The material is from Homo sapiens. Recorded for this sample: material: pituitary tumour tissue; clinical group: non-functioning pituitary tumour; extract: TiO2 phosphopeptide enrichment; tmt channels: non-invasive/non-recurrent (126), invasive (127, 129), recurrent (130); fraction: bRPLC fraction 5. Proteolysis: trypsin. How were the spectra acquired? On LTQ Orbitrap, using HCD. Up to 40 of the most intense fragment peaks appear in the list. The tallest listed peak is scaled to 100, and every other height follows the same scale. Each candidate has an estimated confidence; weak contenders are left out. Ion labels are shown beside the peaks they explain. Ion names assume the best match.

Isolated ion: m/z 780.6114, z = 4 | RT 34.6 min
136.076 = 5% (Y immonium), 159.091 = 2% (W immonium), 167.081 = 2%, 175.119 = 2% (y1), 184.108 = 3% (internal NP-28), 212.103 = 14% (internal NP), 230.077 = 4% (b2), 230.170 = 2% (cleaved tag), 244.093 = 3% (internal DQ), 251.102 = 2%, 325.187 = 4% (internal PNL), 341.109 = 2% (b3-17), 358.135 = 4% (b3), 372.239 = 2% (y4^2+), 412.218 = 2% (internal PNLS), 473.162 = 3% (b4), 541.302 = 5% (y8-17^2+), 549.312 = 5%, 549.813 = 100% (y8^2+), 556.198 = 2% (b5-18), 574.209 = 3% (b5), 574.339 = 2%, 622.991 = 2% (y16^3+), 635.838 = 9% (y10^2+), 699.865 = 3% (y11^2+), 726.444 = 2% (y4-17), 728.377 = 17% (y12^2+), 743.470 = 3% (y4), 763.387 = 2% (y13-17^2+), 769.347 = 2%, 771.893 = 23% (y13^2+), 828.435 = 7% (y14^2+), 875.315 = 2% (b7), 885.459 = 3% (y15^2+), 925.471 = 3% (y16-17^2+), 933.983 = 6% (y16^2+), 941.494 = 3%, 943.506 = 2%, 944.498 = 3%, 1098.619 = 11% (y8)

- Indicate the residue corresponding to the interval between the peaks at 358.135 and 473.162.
  Peak-to-peak difference 115.027; matches aspartate (D), residue mass 115.027.

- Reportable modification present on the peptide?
  Yes, it bears a TMT 6/10/11-plex tag on K25.

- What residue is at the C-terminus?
  Arginine, symbol R.

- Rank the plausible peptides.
  NDQDTWDYTNPNLSGQGDPGSNPNK(tmt)R, 0.99

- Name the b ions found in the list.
  b2, b3, b4, b5 and b7.